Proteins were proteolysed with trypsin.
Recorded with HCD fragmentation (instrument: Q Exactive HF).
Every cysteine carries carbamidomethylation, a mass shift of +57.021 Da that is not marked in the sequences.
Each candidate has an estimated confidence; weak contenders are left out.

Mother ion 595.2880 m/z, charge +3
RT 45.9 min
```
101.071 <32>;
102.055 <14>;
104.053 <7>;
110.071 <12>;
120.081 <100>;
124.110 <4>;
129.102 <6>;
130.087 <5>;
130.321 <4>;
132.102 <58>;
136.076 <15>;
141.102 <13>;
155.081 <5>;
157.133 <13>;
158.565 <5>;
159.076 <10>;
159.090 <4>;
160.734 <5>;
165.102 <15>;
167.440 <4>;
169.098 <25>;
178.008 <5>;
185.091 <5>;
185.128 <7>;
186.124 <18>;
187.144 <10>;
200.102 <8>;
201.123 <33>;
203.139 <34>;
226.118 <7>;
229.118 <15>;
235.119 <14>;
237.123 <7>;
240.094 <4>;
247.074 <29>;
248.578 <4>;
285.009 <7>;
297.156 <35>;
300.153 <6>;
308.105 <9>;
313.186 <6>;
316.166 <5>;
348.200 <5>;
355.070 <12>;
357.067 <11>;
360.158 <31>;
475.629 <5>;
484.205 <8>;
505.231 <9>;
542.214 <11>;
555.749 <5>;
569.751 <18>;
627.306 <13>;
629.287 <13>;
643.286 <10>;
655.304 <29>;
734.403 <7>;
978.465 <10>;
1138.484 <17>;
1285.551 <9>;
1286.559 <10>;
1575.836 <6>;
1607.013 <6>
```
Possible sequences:
1. FCPHIPQEEFPAQAL [0.99]
Mods: only the fixed ones | Calculated monoisotopic mass: 1782.8399 Da | Mass error: +1.2 ppm | Matched intensity: 52% | Cleavages seen: 8 of 14 | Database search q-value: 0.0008 | Termini: one end was not made by the enzyme
Marked peaks:
120.081 imm F
132.102 y1
297.156 internal-PAQ
203.139 y2
101.071 imm Q
655.304 b5
569.751 b9²⁺
1138.484 b9
102.055 imm E
627.306 a5
110.071 imm H
542.214 b4
1286.559 b10 13C
643.286 b10²⁺
1285.551 b10
308.105 b2
505.231 b8²⁺
484.205 internal-PQEE
185.128 y2-H2O
313.186 y3-H2O
316.166 internal-FPA
348.200 internal-PHI